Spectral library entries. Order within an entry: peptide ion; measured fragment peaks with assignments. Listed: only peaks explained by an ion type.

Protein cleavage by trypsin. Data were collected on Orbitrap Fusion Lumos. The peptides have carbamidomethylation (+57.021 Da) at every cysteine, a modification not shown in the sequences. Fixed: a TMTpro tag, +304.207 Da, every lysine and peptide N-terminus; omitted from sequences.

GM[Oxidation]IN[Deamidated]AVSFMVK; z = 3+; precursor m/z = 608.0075
```text
> 120.0805(28) = Imm-F
> 305.2138(24) = intact tag
> 362.2355(7) = b1
> 451.3188(100) = y1
> 509.2694(50) = b2
> 550.3870(66) = y2
> 622.3519(27) = b3
> 673.3844(10) = b4-CH4SO
> 681.4250(35) = y3
> 737.3875(25) = b4
> 744.4205(18) = b5-CH4SO
> 808.4176(47) = b5
> 828.4939(10) = y4
> 907.4859(11) = b6
> 915.5295(17) = y5
> 976.5085(16) = b7-H2O
```
Confidence in the match: 99%

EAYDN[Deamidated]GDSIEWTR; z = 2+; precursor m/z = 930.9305
```text
> 276.1659(4) = y2
> 288.1324(3) = internal WT
> 305.2147(4) = intact tag
> 434.2572(29) = b1
> 445.2189(6) = y3-NH3
> 462.2445(15) = y3
> 505.2953(14) = b2
> 591.2876(6) = y4
> 668.3566(10) = b3
> 773.3868(3) = y6-H2O
> 783.3833(26) = b4
> 791.4028(64) = y6
> 898.4111(34) = b5
> 921.9233(8) = parent-H2O++
> 945.4363(4) = y8-H2O
> 963.4509(100) = y8
> 1060.4703(14) = y9-H2O
> 1061.4602(4) = y9-NH3
> 1070.4567(13) = b7
> 1078.4766(52) = y9
> 1157.4880(9) = b8
> 1193.5020(11) = y10
> 1356.5690(7) = y11
> 1399.6154(11) = b10
> 1427.6052(18) = y12
```
Confidence in the match: 99%

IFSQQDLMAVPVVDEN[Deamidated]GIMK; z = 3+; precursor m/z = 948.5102
```text
> 169.1331(18) = internal VP-CO
> 197.1281(21) = internal VP
> 216.0971(6) = internal SQ
> 244.0917(29) = internal QD
> 296.1963(8) = internal VPV
> 357.1763(5) = internal QDL
> 360.1566(6) = internal DLM
> 372.1512(10) = internal QQD
> 411.2233(12) = internal PVVD
> 418.2971(45) = b1
> 451.3193(66) = y1
> 459.1812(12) = internal SQQD
> 565.3669(57) = b2
> 582.3594(100) = y2
> 634.3892(10) = b3-H2O
> 652.3958(26) = b3
> 655.2910(8) = internal PVVDEN[Deamidated]
> 694.8746(6) = y10-H2O++
> 695.4451(12) = y3
> 703.8807(14) = y10++
> 752.4636(42) = y4
> 762.4503(9) = b4-H2O
> 780.4574(62) = b4
> 867.4919(21) = y5
> 908.5145(14) = b5
> 996.5292(16) = y6
> 1006.5182(10) = b6-NH3
> 1023.5397(92) = b6
> 1111.5687(16) = y7
> 1136.6252(38) = b7
> 1210.6309(19) = y8
> 1267.6678(22) = b8
> 1338.6998(33) = b9
> 1406.7506(63) = y10
> 1437.7668(15) = b10
```
Confidence in the match: 99%